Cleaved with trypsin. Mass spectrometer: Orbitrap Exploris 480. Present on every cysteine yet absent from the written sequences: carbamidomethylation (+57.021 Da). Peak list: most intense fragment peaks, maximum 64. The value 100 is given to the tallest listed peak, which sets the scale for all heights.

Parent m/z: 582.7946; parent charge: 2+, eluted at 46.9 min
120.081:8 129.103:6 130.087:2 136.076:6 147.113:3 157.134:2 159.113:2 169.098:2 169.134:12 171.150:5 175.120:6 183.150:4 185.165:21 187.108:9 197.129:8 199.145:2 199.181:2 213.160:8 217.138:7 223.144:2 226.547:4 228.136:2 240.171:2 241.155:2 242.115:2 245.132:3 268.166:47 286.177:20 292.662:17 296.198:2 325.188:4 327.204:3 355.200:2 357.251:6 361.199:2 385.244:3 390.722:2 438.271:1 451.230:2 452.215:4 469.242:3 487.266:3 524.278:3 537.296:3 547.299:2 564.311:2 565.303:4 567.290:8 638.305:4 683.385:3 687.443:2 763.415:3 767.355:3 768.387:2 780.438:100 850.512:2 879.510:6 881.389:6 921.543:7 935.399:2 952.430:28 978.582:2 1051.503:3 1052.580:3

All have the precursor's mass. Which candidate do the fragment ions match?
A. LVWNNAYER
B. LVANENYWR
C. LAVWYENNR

B fits best.

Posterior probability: 99%
Peak labels:
* 136.076 = immonium Y
* 175.120 = y1
* 185.165 = a2
* 213.160 = b2
* 361.199 = y2
* 638.305 = y4
* 767.355 = y5
* 881.389 = y6
* 935.399 = y7-17
* 952.430 = y7
* 1051.503 = y8